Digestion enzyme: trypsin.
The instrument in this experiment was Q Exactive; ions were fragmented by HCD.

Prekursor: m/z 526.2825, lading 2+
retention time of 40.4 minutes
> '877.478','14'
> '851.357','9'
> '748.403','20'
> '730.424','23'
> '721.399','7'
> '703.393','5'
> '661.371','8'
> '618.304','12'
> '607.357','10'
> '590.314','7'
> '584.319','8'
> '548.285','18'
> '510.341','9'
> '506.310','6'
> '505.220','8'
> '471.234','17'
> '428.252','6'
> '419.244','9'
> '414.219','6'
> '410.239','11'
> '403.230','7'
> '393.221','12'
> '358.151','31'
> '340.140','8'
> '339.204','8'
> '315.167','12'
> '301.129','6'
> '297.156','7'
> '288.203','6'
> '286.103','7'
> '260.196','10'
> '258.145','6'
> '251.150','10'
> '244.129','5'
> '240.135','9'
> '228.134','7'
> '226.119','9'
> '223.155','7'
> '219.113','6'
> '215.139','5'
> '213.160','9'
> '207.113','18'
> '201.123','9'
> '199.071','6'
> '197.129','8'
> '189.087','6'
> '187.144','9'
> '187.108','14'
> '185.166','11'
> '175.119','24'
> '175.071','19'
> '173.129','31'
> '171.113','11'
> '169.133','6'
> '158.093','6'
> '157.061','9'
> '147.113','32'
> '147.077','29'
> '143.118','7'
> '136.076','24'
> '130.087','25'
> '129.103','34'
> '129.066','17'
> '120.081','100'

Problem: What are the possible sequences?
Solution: {"SSFGYHIIK": 0.98}

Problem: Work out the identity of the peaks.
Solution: 120.081 imm(F), 129.103 y1-H2O+, 130.087 y1-NH3+, 136.076 imm(Y), 147.077 a2+, 147.113 y1+, 157.061 b2-H2O+, 175.071 b2+, 260.196 y2+, 340.140 b6++, 358.151 GYH internal, 471.234 GYHI internal, 505.220 FGYH internal, 510.341 y4+, 730.424 y6+, 877.478 y7+

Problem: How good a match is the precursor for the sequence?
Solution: Compared with the calculated m/z (526.2822), the error amounts to +0.6 ppm.

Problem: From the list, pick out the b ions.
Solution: b2 and b6.

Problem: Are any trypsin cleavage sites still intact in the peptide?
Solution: There are none.

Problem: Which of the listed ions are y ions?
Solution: y1, y2, y4, y6 and y7.